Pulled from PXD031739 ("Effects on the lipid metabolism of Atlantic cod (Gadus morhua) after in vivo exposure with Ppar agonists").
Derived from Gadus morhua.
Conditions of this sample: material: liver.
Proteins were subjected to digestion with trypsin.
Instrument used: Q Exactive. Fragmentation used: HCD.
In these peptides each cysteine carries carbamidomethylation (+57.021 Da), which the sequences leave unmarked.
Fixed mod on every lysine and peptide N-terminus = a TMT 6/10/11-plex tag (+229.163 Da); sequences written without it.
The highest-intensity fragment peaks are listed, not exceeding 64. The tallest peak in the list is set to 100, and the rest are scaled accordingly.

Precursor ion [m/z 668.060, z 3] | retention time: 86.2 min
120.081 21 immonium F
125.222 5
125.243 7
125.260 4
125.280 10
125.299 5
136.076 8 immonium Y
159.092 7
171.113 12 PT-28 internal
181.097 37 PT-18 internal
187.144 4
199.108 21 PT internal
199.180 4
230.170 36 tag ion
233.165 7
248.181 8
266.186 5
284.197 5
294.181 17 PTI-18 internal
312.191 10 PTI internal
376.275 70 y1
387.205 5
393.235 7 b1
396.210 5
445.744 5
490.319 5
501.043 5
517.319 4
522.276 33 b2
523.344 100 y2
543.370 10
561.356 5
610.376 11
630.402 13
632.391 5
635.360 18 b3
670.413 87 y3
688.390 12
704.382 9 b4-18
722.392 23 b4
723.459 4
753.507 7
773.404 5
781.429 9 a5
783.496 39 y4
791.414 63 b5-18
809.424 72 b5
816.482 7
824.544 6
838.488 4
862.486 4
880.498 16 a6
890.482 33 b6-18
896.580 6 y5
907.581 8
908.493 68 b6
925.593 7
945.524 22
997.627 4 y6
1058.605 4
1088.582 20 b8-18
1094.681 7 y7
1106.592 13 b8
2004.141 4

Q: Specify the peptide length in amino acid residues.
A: It contains 13 residues.

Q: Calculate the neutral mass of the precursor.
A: Multiplying (m/z − 1.00728) by 3 gives a neutral mass of 2001.158 Da.

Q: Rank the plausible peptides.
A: YEISSVPTILFFK [almost certain]